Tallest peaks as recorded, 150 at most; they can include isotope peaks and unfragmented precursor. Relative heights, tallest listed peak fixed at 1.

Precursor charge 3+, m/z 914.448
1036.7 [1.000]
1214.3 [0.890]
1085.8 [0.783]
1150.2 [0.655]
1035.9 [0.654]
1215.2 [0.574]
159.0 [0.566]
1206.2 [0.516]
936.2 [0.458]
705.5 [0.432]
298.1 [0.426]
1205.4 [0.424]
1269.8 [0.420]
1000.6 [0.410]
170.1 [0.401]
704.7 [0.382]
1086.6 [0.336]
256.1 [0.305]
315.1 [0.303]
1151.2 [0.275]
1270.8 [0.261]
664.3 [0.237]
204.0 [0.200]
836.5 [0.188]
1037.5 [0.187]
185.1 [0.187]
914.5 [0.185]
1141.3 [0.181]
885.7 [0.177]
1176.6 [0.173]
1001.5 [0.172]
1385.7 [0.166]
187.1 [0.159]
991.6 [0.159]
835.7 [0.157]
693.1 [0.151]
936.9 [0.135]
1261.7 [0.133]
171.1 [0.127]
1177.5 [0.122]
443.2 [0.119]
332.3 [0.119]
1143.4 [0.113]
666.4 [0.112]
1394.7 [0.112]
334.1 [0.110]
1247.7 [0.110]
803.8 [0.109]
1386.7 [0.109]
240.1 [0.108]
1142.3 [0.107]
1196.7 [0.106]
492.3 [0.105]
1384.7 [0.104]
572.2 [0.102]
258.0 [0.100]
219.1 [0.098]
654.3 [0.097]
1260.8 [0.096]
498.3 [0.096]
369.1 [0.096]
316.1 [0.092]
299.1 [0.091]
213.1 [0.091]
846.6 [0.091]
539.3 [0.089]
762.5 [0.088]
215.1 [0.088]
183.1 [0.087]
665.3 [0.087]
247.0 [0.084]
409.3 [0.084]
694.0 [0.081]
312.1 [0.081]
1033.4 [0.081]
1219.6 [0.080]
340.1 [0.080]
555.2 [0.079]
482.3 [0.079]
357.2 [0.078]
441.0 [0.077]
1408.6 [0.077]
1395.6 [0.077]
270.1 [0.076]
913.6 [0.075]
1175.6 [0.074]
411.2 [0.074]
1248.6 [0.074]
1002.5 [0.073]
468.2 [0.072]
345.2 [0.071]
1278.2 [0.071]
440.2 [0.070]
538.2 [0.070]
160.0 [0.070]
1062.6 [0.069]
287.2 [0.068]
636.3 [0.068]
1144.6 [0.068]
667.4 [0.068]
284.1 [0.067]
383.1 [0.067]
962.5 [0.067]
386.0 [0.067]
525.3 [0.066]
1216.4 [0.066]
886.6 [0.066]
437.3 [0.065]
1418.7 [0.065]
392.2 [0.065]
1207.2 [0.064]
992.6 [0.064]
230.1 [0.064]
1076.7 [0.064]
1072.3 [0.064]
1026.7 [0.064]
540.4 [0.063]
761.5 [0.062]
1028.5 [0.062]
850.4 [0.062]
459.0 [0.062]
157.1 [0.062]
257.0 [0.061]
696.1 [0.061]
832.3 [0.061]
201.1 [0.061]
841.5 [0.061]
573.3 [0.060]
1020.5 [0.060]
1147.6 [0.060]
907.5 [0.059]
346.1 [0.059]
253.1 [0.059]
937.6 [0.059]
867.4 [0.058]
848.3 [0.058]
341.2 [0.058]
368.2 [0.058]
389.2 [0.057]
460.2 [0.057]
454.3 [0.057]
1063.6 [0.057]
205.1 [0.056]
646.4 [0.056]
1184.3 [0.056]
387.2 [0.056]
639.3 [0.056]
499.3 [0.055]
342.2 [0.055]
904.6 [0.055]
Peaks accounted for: 185.1: y1, 256.1: y2, 498.3: y4, 664.3: y5, 1408.6: y12, 704.7: y12(2+), 762.5: y13(2+), 885.7: y15(2+), 936.2: y16(2+), 1000.6: y17(2+), 1035.9: y18(2+), 1085.8: y19(2+), 1150.2: y20(2+), 1214.3: y21(2+), 1278.2: y22(2+), 315.1: b2, 443.2: b3, 572.2: b4, 1176.6: y10-H2O, 298.1: b2-NH3, 654.3: y11(2+) or b5-NH3, 991.6: y17-H2O(2+) or y8-H2O, 159.0: imm W, 665.3: y5 isotope, 1177.5: y10-H2O isotope
Match: WQQEVAETVFDTINAETDR(+10.01)LEAR(+10.01) (99%)
Mods: a heavy SILAC label on R19 and a heavy SILAC label on R23 | Elemental formula: C105[13C]12H181N25[15N]8O42 | Calculated monoisotopic mass: 2740.3207 Da | Explained intensity: 35% | Protein match: Beta-adrenergic receptor kinase 1 (GRK2, P25098) | Observed mass: 2740.322 Da | Residues the ladder does not order: V9-F10, T12-D18, L20-E21

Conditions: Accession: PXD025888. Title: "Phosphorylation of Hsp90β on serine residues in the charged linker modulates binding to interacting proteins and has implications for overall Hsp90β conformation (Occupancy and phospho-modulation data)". Material from Homo sapiens was analysed. Hsp90β immunopurified, SDS-PAGE, trypsin/LysC digestion, SILAC heavy reference mixed 1:1; or miST digestion with TiO2 phosphopeptide enrichment. Orbitrap Fusion, nanoLC C18, PRM or DDA. Instrument | Orbitrap Fusion. Expect fragment mass errors of up to 0.5 m/z.